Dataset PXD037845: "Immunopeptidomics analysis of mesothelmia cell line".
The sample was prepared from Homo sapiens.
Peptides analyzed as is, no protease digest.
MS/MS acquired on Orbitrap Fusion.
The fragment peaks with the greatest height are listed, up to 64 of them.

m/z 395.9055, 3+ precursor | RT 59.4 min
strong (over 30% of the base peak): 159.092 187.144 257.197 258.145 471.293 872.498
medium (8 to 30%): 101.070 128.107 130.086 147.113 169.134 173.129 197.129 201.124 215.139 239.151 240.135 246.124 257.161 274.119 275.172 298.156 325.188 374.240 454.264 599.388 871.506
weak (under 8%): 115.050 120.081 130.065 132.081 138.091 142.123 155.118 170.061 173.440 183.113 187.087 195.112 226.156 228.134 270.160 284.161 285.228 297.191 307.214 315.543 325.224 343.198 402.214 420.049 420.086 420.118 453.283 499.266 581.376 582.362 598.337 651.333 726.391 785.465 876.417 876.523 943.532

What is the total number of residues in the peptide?
Residues: 10.

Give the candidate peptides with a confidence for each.
#1 VTLSWKPVQK: firm, 99%

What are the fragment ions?
ion	m/z
y1 +K	147.113
y2 +Q	275.172
y2^2+	138.091
y3 +V	374.240
y4 +P	471.293
y5 +K	599.388
y6 +W	785.465
y7 +S	872.498
b2 +VT	201.124
y1-17	130.086
y2-18	257.161
y2-17	258.145
y4-18	453.283
y4-17	454.264
y5-17	582.362
b2-18	183.113
a2	173.129
internal PV-28	169.134
internal TL-28	187.144
internal PV	197.129
internal TL	215.139
internal KP	226.156
internal VQ	228.134
internal SW-28	246.124
internal SW	274.119
internal PVQ	325.188
internal KPV	325.224
internal SWK	402.214
internal SWKP	499.266
immonium Q	101.070
immonium W	159.092